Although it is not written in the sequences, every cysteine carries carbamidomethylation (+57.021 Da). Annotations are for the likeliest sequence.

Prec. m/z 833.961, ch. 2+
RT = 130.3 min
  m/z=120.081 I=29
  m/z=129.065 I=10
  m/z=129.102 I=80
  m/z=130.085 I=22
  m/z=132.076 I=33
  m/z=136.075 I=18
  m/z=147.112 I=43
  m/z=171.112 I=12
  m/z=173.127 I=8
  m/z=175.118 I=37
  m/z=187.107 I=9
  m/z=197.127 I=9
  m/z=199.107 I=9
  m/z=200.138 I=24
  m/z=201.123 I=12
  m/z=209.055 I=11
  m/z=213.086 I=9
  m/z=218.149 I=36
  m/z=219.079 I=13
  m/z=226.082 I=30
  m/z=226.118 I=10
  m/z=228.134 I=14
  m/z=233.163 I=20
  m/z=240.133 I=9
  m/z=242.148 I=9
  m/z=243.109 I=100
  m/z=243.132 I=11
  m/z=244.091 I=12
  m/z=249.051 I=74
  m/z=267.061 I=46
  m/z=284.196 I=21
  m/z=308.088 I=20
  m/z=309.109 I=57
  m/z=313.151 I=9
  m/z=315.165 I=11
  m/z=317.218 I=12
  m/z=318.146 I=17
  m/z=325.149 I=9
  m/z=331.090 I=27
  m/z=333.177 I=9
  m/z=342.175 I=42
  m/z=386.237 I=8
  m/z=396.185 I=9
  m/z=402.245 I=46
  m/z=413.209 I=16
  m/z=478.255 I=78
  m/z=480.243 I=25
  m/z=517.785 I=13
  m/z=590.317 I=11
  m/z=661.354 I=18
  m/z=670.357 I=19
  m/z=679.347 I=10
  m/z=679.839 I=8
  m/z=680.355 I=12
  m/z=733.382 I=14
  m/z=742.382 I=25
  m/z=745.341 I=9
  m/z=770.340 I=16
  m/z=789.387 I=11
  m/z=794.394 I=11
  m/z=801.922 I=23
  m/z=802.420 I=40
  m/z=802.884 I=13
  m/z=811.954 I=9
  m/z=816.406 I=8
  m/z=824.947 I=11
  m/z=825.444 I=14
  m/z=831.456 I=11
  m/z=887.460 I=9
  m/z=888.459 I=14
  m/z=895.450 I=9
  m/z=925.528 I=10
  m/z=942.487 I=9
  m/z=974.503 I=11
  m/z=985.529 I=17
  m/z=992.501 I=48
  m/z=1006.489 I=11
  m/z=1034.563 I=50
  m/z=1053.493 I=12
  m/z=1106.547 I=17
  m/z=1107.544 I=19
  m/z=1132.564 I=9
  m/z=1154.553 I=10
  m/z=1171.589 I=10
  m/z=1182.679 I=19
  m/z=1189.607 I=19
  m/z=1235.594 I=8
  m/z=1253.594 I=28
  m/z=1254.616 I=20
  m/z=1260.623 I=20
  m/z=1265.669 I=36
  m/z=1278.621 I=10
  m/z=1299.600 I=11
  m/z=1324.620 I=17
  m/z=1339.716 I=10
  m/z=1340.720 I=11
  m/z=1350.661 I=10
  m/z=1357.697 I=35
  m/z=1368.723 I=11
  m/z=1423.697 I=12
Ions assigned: 175.118 is y1 +R; 402.245 is y3 +NI; 742.382 is y6 +PQD; 478.255 is y8++ +GR; 171.112 is b2 +VA; 284.196 is b3 +I; 1265.669 is b12; 1053.493 is y9-NH3; 1154.553 is y10-NH3; 825.444 is precursor-NH3++
Putative peptide: VAIIVTDGRPQDNIR - very likely
Calculated monoisotopic mass: 1665.9162 Da; Share of listed intensity explained: 14%; Cleavages seen: 6 of 14; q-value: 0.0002; Source protein: Matrilin-1 (matn1, A5WWJ4); Location: 144-158; Protein's organism: Danio rerio; Observed mass: 1665.907 Da; Order not fixed by the main ion series: V1-A2, I4-D7, G8-R9, P10-D12, N13-I14

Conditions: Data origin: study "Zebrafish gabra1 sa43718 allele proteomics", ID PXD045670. The sample was obtained from Danio rerio. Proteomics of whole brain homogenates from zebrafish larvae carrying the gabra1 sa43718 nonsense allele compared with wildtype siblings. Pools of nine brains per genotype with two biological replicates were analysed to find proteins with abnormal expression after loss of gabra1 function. Experimental condition: material: whole brain homogenate. The sample was digested using trypsin. The instrument was Q Exactive.